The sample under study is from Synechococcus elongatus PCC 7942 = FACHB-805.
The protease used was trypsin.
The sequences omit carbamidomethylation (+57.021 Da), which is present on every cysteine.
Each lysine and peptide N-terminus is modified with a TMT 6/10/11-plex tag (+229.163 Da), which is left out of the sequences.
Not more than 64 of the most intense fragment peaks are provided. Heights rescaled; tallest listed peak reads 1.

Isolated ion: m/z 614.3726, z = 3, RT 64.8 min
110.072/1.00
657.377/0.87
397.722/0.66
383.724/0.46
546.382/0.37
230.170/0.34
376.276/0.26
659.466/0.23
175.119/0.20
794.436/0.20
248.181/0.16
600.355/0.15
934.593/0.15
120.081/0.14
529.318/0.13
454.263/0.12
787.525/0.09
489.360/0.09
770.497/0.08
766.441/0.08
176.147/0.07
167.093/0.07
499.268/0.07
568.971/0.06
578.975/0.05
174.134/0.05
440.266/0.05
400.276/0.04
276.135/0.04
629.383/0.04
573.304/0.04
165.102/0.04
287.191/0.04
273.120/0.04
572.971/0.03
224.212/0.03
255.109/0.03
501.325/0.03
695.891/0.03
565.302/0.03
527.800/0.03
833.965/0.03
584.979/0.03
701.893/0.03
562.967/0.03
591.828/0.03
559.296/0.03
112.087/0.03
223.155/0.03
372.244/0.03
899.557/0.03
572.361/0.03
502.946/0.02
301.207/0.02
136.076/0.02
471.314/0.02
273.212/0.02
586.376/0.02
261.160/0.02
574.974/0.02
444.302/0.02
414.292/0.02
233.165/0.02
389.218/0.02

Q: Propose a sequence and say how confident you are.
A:
#1 GIEAGHIFQLGLK (0.99)

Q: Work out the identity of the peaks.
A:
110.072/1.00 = immonium H
657.377/0.87 = b5
397.722/0.66 = b6^2
383.724/0.46 = ?
546.382/0.37 = y3
230.170/0.34 = intact tag
376.276/0.26 = y1
659.466/0.23 = y4
175.119/0.20 = ?
794.436/0.20 = b6
248.181/0.16 = ?
600.355/0.15 = b4
934.593/0.15 = y6
120.081/0.14 = immonium F
529.318/0.13 = b3
454.263/0.12 = b7^2
787.525/0.09 = y5
489.360/0.09 = y2
770.497/0.08 = y5-NH3
766.441/0.08 = a6
176.147/0.07 = ?
167.093/0.07 = ?
499.268/0.07 = ?
568.971/0.06 = ?
578.975/0.05 = ?
174.134/0.05 = ?
440.266/0.05 = ?
400.276/0.04 = b2
276.135/0.04 = int(FQ)
629.383/0.04 = a5
573.304/0.04 = ?
165.102/0.04 = ?
287.191/0.04 = b1
273.120/0.04 = ?
572.971/0.03 = ?
224.212/0.03 = ?
255.109/0.03 = ?
501.325/0.03 = a3
695.891/0.03 = ?
565.302/0.03 = ?
527.800/0.03 = b8^2
833.965/0.03 = ?
584.979/0.03 = ?
701.893/0.03 = ?
562.967/0.03 = ?
591.828/0.03 = b9^2
559.296/0.03 = ?
112.087/0.03 = ?
223.155/0.03 = ?
372.244/0.03 = ?
899.557/0.03 = ?
572.361/0.03 = a4
502.946/0.02 = ?
301.207/0.02 = ?
136.076/0.02 = ?
471.314/0.02 = ?
273.212/0.02 = ?
586.376/0.02 = ?
261.160/0.02 = int(IF)
574.974/0.02 = ?
444.302/0.02 = ?
414.292/0.02 = ?
233.165/0.02 = int(IF-CO)
389.218/0.02 = int(IFQ)

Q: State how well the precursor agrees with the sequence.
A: With a calculated m/z of 614.3732, the error comes to -0.9 ppm.